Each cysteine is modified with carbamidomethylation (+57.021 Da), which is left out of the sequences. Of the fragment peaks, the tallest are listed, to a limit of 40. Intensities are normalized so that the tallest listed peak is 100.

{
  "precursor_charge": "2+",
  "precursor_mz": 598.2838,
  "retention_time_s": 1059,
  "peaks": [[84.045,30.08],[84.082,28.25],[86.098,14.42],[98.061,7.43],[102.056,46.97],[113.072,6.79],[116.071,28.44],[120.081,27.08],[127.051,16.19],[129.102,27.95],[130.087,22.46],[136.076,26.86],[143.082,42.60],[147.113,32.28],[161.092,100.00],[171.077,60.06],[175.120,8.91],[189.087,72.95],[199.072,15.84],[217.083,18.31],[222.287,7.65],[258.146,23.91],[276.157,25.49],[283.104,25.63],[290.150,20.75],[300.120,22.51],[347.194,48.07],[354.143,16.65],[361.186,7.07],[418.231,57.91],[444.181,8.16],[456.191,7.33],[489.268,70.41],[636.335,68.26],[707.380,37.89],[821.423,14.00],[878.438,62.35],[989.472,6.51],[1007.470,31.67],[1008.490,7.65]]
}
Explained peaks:
- y1 +K, 147.113
- y2 +E, 276.157
- y3 +A, 347.194
- y4 +A, 418.231
- y5 +A, 489.268
- y6 +F, 636.335
- y7 +A, 707.380
- y8 +N, 821.423
- y9 +G, 878.438
- b2 +TS, 189.087
- y1-H2O, 129.102
- y1-NH3, 130.087
- y2-H2O, 258.146
- y10-H2O, 989.472
- b2-H2O, 171.077
- b3-H2O, 300.120
- a2, 161.092
- internal AA, 143.082
- internal SE-H2O, 199.072
- internal SE, 217.083
- internal AFA, 290.150
- internal AFAA, 361.186
- immonium E-H2O, 84.045
- immonium K-NH3, 84.082
- immonium E, 102.056
- immonium F, 120.081
Peptide candidates:
1) TSEGNAFAAAEK 99%
Chemical formula: C50H78N14O20
Mass error: +1.1 ppm
Intensity explained: 82%
Source protein: SGT1 protein (SMACR_03192, A0A8S9A196)
Location: 149-160
Neutral mass: 1194.553 Da
Order not shown by the fragments: T1-S2

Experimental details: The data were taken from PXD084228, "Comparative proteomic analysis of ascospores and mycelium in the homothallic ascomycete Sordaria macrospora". The biological source of the sample is Sordaria macrospora. Sample details: genotype: wild type; medium: SWG medium. The peptides come from proteins digested with trypsin. Instrument = Q Exactive HF; fragmentation = HCD.